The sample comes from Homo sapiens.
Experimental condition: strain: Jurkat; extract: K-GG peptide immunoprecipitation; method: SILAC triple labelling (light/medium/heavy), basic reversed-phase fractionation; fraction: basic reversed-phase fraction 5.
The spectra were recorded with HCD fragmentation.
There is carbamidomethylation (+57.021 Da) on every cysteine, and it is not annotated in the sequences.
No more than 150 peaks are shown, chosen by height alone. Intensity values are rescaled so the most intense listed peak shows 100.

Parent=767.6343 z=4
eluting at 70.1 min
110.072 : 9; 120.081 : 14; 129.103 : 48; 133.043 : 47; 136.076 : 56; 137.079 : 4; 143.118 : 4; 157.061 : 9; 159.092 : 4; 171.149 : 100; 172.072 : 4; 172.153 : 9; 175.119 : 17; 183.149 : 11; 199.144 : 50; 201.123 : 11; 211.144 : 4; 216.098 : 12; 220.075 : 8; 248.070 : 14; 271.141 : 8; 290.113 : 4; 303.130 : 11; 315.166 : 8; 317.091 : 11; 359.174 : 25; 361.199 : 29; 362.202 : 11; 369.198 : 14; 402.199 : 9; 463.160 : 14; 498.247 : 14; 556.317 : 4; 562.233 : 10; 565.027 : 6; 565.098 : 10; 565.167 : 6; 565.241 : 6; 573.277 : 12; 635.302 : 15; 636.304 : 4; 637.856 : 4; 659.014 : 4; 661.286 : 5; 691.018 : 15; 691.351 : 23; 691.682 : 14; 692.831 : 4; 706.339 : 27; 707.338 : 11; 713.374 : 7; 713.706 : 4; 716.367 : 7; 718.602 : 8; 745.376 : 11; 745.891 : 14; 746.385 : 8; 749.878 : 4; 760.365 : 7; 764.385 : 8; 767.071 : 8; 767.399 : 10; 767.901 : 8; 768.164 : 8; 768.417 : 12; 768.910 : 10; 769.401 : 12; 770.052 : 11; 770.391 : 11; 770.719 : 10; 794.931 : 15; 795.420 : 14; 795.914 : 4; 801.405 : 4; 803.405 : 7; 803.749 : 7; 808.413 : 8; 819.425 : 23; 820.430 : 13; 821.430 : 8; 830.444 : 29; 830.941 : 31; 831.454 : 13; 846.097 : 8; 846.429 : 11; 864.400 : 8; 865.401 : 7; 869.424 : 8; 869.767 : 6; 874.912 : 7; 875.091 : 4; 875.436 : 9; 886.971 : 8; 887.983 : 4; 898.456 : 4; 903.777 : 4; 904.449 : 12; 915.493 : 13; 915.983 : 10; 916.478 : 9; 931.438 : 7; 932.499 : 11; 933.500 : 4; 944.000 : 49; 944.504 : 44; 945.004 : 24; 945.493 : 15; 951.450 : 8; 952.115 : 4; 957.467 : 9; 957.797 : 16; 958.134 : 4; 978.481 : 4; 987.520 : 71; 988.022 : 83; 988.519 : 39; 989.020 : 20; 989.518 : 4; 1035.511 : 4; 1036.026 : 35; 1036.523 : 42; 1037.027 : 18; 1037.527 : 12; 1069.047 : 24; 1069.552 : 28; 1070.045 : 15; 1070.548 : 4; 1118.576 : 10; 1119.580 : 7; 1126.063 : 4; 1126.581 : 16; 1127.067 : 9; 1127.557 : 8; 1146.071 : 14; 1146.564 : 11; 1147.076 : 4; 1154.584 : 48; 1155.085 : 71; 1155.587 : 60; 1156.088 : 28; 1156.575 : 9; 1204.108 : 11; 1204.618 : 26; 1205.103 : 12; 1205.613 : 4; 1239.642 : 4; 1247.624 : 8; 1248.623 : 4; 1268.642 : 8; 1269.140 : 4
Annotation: {"819.425": "y7", "932.499": "y8", "1126.063": "y20^2+", "1154.584": "y21^2+", "770.052": "y21^3+", "1204.108": "y22^2+", "1239.642": "y23^2+", "903.777": "y26^3+", "199.144": "b2", "359.174": "b3", "661.286": "b7", "760.365": "b8", "801.405": "y7-H2O", "915.493": "y8-NH3", "1146.071": "y21-NH3^2+", "171.149": "a2", "216.098": "internal SGA", "303.130": "internal SSGA", "315.166": "internal SGAV", "110.072": "immonium H", "133.043": "immonium C(cam)", "136.076": "immonium Y", "159.092": "immonium W", "137.079": "immonium Y 13C", "172.153": "a2 13C", "770.391": "y21^3+ 13C", "770.719": "y21^3+ 13C2", "820.430": "y7 13C", "821.430": "y7 13C2", "933.500": "y8 13C", "1146.564": "y21-NH3^2+ 13C", "1155.085": "y21^2+ 13C", "1155.587": "y21^2+ 13C2", "1156.088": "y21^2+ 13C3", "1204.618": "y22^2+ 13C"}
Best match: VVCSSGAVGN[Deamidated]YSGGLAVKEWLLAHEGHRL (prob. 80%); VVCSSGAVGNYSGGLAVKEWLLAHEGHR[Deamidated]L (prob. 10%)
Localization is not certain.
Source protein: Methylated-DNA--protein-cysteine methyltransferase (MGMT, P16455)
Position in protein: 148-176
Neutral mass: 3066.508 Da